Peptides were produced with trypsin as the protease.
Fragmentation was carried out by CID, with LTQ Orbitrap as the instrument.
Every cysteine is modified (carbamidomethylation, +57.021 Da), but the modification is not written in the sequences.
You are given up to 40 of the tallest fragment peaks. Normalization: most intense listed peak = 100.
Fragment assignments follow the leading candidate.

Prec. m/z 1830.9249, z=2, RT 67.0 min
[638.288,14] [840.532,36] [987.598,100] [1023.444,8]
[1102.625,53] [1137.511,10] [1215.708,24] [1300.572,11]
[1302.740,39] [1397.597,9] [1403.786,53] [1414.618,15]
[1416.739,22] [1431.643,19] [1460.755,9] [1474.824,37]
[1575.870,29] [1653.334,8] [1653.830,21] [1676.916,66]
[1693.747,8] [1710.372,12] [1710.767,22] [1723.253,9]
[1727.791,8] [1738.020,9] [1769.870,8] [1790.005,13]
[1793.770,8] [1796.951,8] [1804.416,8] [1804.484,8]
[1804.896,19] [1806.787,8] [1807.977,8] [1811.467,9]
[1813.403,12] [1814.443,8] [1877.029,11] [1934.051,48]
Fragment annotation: {"y7": 840.532, "y8 +F": 987.598, "y9 +D": 1102.625, "y10 +L": 1215.708, "y11 +S": 1302.740, "y12 +T": 1403.786, "y13 +A": 1474.824, "y14 +T": 1575.870, "y15 +T": 1676.916, "y16 +I": 1790.005, "y17 +S": 1877.029, "y18 +G": 1934.051, "y26^2+": 1416.739, "y31^2+": 1653.334, "b13": 1431.643, "b16 +PQA": 1727.791, "b6-NH3": 638.288, "b10-H2O": 1023.444, "b11-NH3": 1137.511, "b12-NH3": 1300.572, "b13-NH3": 1414.618, "b16-NH3": 1710.767, "y31^2+ iso1": 1653.830}
Suggested sequence: QNIGQNSSPDIYNPQAGSITTATSLDFPALWLLK (0.90)
Monoisotopic mass: 3659.8471 Da
Mass error: -3.2 ppm
Bonds covered: 15 of 33
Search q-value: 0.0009
Measured neutral mass: 3659.835 Da
Order not fixed by the main ion series: Q1-I3, G4-S8, P9-N13, P14-A16, P28-K34